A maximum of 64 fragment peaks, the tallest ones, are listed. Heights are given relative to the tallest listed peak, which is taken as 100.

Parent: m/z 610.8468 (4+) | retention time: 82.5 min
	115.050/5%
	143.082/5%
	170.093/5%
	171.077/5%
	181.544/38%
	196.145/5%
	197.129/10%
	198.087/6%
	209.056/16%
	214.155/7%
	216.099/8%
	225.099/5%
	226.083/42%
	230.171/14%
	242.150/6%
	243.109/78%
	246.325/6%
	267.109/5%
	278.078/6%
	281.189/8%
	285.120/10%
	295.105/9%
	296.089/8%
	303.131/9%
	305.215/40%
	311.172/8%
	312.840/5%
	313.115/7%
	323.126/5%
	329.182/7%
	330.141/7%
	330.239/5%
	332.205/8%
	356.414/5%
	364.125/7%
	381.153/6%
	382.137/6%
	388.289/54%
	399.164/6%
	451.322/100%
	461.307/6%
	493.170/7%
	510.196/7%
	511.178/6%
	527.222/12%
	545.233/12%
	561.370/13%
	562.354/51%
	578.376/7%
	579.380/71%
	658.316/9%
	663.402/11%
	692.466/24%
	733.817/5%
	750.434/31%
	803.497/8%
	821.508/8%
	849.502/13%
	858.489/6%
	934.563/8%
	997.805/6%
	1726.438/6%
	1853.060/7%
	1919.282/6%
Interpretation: NQSSQISTEK(+304.21)VNQLQK(+304.21) (near certain)
Molecular formula: C91[13C]14H180N26[15N]4O35
Monoisotopic mass: 2439.3578 Da
Error: +0.1 ppm
Share of listed intensity explained: 64%
Cleavages seen: 8 of 15
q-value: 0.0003
Protein match: Rho-associated protein kinase 2 (Rock2, P70336)
Residues: 547-562
Organism: Mus musculus
Residues whose order the peaks leave open: N1-Q2, S4-Q5, S7-V11, N12-Q13
Labelled peaks: 451.32 y1 | 579.38 y2 | 692.47 y3 | 934.56 y5 | 243.11 b2 | 330.14 b3 | 545.23 b5 | 658.32 b6 | 561.37 y2-H2O | 562.35 y2-NH3 | 803.50 y4-NH3 | 225.10 b2-H2O | 226.08 b2-NH3 | 313.12 b3-NH3 | 399.16 b4-H2O | 527.22 b5-H2O | 198.09 QS-H2O internal | 214.16 QI-CO internal | 216.10 QS internal | 242.15 QI internal | 285.12 QSS-H2O internal | 303.13 QSS internal | 311.17 SQI-H2O internal | 329.18 SQI internal | 663.40 TEK(+304.21) internal | 750.43 STEK(+304.21) internal | 305.22 whole tag

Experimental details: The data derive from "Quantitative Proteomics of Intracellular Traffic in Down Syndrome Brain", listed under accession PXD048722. Source organism: Mus musculus. The sample: strain: Ts65Dn x B6C3F1 offspring; material: cerebral cortex synaptic fraction; extract: Triton-insoluble synaptic fraction. Proteolytic enzyme: trypsin. The measurements were made on Orbitrap Fusion.